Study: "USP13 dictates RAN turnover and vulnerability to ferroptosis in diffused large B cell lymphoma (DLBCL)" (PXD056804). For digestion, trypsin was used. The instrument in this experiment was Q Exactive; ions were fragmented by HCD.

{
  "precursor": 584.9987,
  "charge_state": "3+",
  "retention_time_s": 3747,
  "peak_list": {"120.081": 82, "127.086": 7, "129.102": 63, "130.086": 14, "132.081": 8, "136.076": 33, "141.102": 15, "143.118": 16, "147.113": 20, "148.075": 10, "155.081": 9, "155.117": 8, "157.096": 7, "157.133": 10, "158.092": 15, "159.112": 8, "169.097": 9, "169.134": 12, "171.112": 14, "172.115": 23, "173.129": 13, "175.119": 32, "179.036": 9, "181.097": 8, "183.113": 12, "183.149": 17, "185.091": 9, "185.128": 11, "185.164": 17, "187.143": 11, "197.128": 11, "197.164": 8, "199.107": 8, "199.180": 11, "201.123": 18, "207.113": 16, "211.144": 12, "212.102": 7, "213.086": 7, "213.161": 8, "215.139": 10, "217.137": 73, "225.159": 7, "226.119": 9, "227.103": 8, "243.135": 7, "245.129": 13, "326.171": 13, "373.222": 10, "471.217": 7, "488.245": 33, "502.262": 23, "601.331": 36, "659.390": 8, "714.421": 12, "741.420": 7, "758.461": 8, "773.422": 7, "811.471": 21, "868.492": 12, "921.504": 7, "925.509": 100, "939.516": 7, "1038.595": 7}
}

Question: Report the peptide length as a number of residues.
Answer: Length: 17 residues.

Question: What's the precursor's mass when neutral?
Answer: 1751.974 Da, from (m/z − 1.00728) × 3.

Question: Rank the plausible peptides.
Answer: AVGLSRMIGGPILPSER
Posterior probability: 0.99

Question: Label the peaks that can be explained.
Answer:
143.118 → a2
158.092 → y1-NH3
171.112 → b2
175.119 → y1
212.102 → internal GGP
471.217 → y4-NH3
488.245 → y4
601.331 → y5
714.421 → y6
811.471 → y7
868.492 → y8
925.509 → y9
1038.595 → y10